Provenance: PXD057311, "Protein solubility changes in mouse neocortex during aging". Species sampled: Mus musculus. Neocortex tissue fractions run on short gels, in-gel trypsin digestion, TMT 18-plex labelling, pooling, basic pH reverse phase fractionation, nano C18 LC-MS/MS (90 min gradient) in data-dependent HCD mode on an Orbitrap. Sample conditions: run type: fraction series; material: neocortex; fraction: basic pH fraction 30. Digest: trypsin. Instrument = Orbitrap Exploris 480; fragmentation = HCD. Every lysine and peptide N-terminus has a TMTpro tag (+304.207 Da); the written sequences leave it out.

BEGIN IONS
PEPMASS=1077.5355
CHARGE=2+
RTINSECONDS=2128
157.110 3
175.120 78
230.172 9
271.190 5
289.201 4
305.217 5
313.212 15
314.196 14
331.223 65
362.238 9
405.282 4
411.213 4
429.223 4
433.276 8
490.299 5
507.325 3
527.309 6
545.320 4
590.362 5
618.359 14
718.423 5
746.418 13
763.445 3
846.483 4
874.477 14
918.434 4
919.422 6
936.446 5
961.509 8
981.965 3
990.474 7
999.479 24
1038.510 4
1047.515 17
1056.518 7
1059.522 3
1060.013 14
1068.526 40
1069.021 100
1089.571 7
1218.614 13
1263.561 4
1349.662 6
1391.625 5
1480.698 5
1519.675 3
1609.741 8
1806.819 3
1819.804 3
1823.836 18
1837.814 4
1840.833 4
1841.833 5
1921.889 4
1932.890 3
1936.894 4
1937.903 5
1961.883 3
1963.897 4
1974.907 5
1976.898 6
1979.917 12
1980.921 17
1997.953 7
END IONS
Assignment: GAGQQQSQEMMEVDRR, 0.99
Modifications: only the fixed ones
Calculated monoisotopic mass: 2153.0278 Da
Explained intensity: 74%
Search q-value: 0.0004
Fragment matches:
y1-18 157.110
y1 175.120
whole tag 305.217
y2-18 313.212
y2-17 314.196
y2 331.223
b1 362.238
a2 405.282
y3-17 429.223
b2 433.276
b3 490.299
y4-18 527.309
y4 545.320
a4 590.362
b4 618.359
a5 718.423
b5 746.418
a6 846.483
b6 874.477
y7-18 918.434
y7-17 919.422
y7 936.446
b7 961.509
b15-17(2+) 981.965
b15(2+) 990.474
precursor-18(2+) 1068.526
precursor-17(2+) 1069.021
b8 1089.571
b9 1218.614
y10-17 1263.561
b10 1349.662
y11-17 1391.625
b11 1480.698
y12-17 1519.675
b12 1609.741
b14-17 1806.819
b14 1823.836